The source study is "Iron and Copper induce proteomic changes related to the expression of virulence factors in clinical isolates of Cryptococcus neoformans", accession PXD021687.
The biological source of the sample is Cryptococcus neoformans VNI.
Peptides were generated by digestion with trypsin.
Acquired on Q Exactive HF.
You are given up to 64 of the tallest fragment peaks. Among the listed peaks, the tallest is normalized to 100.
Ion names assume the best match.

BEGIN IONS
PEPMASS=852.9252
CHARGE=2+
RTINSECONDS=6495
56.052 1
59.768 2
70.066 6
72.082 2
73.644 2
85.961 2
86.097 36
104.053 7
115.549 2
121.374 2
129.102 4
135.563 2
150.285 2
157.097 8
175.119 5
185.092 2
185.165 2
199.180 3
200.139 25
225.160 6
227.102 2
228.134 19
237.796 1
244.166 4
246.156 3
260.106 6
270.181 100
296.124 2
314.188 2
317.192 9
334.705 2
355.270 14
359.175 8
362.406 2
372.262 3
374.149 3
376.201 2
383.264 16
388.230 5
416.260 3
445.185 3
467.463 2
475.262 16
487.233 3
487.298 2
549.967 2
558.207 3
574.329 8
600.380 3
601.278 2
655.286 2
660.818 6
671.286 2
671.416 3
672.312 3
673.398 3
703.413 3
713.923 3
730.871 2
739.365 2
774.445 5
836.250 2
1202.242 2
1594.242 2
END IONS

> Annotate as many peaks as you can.
imm(V) at 72.08, imm(L/I) at 86.10, imm(M) at 104.05, y1+ at 175.12, a2+ at 200.14, b2+ at 228.13, y2+ at 246.16, int. MQ at 260.11, y3+ at 317.19, b3+ at 359.18, int. MQN at 374.15, y4+ at 388.23, int. MQNA at 445.19, y5+ at 475.26, b4+ at 487.23, y6+ at 574.33, b5+ at 601.28, b6-NH3+ at 655.29, b6+ at 672.31, y7+ at 673.40, y14++ at 739.37, y8+ at 774.45

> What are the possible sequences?
NIMQNAMQTVVSAAAR (prob. 90%)

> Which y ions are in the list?
y1, y2, y3, y4, y5, y6, y7, y8 and y14.

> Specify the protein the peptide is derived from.
Succinate dehydrogenase [ubiquinone] flavoprotein subunit, mitochondrial (CNAG_04189, J9VU59), residues 559 to 574.

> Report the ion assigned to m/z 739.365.
That peak, m/z 739.365, is y14++: the last 14 residues (MQNAMQTVVSAAAR), charge 2+.